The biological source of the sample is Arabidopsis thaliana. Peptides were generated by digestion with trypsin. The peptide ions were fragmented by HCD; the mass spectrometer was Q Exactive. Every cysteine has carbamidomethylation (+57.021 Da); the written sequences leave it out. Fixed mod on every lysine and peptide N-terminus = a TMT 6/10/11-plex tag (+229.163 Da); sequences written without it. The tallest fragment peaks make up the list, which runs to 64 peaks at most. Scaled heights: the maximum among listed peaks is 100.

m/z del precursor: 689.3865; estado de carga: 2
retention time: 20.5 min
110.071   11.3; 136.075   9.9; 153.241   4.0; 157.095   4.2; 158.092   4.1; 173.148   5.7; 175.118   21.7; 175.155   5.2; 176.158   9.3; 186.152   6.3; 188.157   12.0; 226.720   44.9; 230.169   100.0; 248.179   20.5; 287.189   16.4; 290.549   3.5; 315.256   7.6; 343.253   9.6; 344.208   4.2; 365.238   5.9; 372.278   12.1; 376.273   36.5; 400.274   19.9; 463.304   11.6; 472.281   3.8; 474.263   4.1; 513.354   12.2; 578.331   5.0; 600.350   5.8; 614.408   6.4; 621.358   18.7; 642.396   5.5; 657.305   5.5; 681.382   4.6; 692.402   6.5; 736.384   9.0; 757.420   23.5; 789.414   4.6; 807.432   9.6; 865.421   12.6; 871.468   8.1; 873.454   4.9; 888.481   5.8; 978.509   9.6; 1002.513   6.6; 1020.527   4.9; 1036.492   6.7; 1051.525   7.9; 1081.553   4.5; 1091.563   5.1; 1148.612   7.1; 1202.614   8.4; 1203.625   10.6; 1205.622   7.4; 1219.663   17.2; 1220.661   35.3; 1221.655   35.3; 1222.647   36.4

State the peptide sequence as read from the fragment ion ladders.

The precursor's neutral mass is 1376.758 Da, given m/z 689.3865 and charge 2+.

y series (read from the C-terminus; start 19.018, water plus a proton):
y1 376.273: +357.255 = K(+229.16)
y3 621.358: +245.085 = maybe M + N; order not shown
y4 736.384: +115.026 = D
y5 865.421: +129.037 = E
y6 978.509: +113.088 = L/I
Going from the last y ion to the whole peptide (MH+): 399.26 = maybe A + V, or G + L/I, after taking off the terminal +229.16; order not shown

We read the b series from the N-terminus, starting from a proton (1.007):
b1 287.189: +286.182 = G with the terminal +229.16
b2 400.274: +113.085 = L/I
b3 513.354: +113.080 = L/I
b4 642.396: +129.042 = E
b5 757.420: +115.024 = D
b6 871.468: +114.048 = N
b7 1002.513: +131.045 = M
Remainder from the last b ion to MH+ minus water: 357.24 = K(+229.16)

Match = GLIEDNMK, mass (calc.) = 1376.774 Da. The ladders do not distinguish L from I.

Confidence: 90%
Ion assignments:
y1	376.273
y3	621.358
y4	736.384
y5	865.421
y6	978.509
b1	287.189
b2	400.274
b3	513.354
b4	642.396
b5	757.420
b6	871.468
b7	1002.513
a2	372.278
a4	614.408
intact tag	230.169